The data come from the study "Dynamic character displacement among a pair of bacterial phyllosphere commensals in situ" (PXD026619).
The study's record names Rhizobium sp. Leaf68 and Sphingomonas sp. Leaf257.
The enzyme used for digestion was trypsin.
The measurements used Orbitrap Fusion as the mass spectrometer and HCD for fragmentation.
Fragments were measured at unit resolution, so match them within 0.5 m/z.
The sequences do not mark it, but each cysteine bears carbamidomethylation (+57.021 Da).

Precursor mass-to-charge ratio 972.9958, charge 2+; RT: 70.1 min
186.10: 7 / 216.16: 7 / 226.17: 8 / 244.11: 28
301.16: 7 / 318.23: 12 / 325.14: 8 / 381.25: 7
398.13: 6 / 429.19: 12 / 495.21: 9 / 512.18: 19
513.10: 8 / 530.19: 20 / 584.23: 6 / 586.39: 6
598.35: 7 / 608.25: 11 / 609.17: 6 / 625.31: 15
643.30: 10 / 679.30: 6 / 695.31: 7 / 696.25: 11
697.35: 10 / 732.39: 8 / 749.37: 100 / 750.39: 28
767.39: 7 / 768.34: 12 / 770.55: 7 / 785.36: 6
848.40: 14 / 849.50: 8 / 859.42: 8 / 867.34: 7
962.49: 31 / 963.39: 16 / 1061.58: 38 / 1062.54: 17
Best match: (carb)-AEGQTIAAVVNVPTSSMAR, 70%
Identified fragments: y_7 at 749.37, y_8 at 848.40, y_9 at 962.49, y_10 at 1061.58, b_2 at 244.11, b_3 at 301.16, b_4 at 429.19, b_5 at 530.19, b_6 at 643.30, b_8 at 785.36, y_7-NH3 at 732.39, b_2-H2O at 226.17, b_5-H2O at 512.18, b_6-H2O at 625.31, b_7-H2O at 696.25, b_8-H2O at 767.39, b_8-NH3 at 768.34, b_9-NH3 at 867.34, a_2 at 216.16, y_7 13C at 750.39, y_8 13C at 849.50, y_9 13C at 963.39, y_10 13C at 1062.54